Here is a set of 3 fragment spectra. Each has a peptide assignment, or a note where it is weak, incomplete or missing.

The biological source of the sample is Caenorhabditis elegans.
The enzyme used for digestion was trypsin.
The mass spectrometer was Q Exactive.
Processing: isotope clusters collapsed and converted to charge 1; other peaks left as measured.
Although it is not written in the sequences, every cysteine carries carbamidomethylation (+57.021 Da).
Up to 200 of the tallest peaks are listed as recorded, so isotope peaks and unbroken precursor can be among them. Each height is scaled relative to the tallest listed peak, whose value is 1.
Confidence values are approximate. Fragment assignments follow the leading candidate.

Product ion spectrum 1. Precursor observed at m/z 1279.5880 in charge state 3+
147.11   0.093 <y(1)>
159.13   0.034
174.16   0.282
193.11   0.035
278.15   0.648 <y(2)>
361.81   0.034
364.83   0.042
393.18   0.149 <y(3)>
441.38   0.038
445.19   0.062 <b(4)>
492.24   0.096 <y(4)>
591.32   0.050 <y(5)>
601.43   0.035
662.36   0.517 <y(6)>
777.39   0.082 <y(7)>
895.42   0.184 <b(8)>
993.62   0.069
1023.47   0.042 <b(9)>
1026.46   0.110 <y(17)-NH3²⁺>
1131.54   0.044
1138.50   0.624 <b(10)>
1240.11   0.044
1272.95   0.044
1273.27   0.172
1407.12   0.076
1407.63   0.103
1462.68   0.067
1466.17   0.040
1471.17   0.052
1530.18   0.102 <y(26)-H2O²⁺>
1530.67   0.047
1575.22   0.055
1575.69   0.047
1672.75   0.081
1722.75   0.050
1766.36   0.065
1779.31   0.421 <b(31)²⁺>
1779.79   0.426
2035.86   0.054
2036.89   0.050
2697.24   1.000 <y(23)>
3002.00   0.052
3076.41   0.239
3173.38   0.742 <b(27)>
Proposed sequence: ITDDLEAHQDPSTLTEQEEQRVCYAQN[+0.9840]AVVDMK as its M+2 isotope 70% / ITDDLEAHQDPSTLTEQEEQ[+0.9840]RVCYAQNAVVDMK as its M+2 isotope 10% / ITDDLEAHQDPSTLTEQ[+0.9840]EEQRVCYAQNAVVDMK as its M+2 isotope 5% / none of these 15%
Organism: Caenorhabditis elegans

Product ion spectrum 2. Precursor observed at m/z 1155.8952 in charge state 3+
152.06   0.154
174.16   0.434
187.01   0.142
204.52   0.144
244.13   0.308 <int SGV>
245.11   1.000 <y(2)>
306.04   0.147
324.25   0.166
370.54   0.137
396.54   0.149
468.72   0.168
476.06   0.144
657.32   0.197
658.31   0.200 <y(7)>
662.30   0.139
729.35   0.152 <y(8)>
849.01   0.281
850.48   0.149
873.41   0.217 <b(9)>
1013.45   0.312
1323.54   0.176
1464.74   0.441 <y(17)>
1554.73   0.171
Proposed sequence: AQQSQSSGVPGTNTTTQGATVPSAGVPAGVAPGGTTPQ[+0.9840] 55% / none of these 45%

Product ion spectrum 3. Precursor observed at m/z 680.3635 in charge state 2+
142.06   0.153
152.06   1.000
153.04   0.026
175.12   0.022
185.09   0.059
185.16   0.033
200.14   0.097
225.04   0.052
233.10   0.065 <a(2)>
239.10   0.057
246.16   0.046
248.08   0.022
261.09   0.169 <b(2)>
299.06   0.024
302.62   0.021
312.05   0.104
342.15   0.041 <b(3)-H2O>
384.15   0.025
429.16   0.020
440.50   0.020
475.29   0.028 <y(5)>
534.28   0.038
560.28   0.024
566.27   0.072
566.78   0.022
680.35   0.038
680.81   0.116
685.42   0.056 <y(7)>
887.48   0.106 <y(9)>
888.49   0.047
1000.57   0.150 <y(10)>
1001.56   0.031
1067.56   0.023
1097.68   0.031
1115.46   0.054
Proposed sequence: EMVIDSPIAGTVK 90%
Calculated monoisotopic mass: 1358.7116 Da
Mass error: +0.7 ppm
Matched intensity: 21%
Cleavages seen: 5 of 12
Organism: Caenorhabditis elegans
Cleavage: one end was not made by the enzyme
Order not fixed by the main ion series: E1-M2, D5-S6, P7-I8, A9-K13